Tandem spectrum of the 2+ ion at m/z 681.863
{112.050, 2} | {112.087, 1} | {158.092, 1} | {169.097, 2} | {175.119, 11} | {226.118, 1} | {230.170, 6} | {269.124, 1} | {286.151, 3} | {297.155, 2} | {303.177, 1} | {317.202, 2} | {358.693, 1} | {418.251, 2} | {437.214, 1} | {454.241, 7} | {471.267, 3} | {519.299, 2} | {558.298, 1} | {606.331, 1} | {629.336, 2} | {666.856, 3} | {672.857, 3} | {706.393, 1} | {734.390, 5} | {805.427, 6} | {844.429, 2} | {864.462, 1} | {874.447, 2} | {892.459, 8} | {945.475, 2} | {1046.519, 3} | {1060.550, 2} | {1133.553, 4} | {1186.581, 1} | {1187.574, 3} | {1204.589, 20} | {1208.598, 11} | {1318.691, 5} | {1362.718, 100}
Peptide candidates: {"(tmt)-STTSQASPAQR": "almost certain"}
Modifications: a TMT 6/10/11-plex tag on the N-terminus
Chemical formula: C52[13C]4H96N17[15N]O21
Share of listed intensity explained: 77%
Backbone bonds with an ion: 9 of 10
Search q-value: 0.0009
Protein: TRIO and F-actin-binding protein (TRIOBP, Q9H2D6)
Taxon: Homo sapiens
Precursor neutral mass: 1361.711 Da
Order taken from the database: P8-A9
Fragment matches: 1362.72 -> precursor | 175.12 -> y1 | 892.46 -> b7 | 454.24 -> y4-17 | 805.43 -> b6 | 230.17 -> tag ion | 734.39 -> b5 | 471.27 -> y4 | 1046.52 -> y10 | 672.86 -> precursor-18(2+) | 286.15 -> y2-17 | 945.48 -> y9 | 297.16 -> int. PAQ | 844.43 -> y8 | 629.34 -> y6 | 874.45 -> b7-18 | 1060.55 -> b9 | 519.30 -> b3 | 418.25 -> b2 | 317.20 -> b1 | 558.30 -> y5 | 303.18 -> y2 | 112.09 -> Imm-R-17 | 606.33 -> b4 | 158.09 -> y1-17 | 706.39 -> a5 | 864.46 -> a7

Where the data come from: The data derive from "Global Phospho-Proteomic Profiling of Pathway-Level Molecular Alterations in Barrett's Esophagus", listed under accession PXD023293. The sample was taken from Homo sapiens. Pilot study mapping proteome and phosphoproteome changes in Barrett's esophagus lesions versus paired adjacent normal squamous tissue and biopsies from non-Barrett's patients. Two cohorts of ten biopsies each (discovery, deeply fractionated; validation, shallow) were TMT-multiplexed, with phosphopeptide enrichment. Enzyme used for proteolysis: trypsin. Data acquired on Q Exactive HF-X. Multiply charged fragments may be listed at their singly charged m/z, since the data were charge-deconvoluted.